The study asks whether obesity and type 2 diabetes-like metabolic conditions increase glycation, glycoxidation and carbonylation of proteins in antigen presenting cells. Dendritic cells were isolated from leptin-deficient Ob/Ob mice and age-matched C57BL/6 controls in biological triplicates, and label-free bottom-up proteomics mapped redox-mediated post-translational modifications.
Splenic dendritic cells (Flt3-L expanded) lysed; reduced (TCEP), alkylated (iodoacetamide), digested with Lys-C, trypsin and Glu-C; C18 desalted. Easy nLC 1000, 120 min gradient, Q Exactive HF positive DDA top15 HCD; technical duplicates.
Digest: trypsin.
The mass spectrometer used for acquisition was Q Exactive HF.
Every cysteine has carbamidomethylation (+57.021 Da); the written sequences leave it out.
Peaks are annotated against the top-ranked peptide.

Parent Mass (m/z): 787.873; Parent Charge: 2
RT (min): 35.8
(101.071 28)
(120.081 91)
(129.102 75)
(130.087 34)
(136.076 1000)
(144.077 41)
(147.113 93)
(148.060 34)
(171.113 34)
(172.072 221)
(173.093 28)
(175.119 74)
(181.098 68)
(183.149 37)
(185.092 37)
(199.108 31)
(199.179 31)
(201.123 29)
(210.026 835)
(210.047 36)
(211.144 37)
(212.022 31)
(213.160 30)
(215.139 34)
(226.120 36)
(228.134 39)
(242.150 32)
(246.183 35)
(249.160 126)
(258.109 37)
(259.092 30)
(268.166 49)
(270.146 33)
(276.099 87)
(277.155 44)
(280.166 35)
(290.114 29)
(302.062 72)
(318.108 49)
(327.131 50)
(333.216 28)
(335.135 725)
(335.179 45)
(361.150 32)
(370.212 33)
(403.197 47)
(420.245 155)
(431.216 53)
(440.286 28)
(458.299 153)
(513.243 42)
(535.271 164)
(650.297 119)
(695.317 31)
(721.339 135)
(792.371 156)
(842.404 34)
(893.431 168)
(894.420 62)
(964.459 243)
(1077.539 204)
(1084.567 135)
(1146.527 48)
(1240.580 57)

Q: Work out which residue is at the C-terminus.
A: Lysine, symbol K.

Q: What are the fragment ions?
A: [(129.102, "y(1)-H2O"), (130.087, "y(1)-NH3"), (136.076, "imm(Y)"), (144.077, "a(2)"), (147.113, "y(1)"), (172.072, "b(2)"), (173.093, "int AT"), (246.183, "y(2)"), (249.160, "int YL-CO"), (258.109, "int AAD"), (277.155, "int YL"), (318.108, "b(3)-NH3"), (327.131, "int YY"), (333.216, "y(3)"), (335.135, "b(3)"), (420.245, "y(4)"), (535.271, "y(5)"), (650.297, "y(6)"), (721.339, "y(7)"), (792.371, "y(8)"), (893.431, "y(9)"), (964.459, "y(10)"), (1077.539, "y(11)")]

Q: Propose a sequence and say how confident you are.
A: NGYYLATAADDSSVK
Certainty: 99%
Next best: none

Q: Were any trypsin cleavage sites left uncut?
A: No.

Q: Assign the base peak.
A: The ion observed at m/z 136.076 is imm(Y). It represents the immonium ion of tyrosine.

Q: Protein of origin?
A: Pre-mRNA-processing factor 19 (Prpf19, Q99KP6), residues 403 to 417.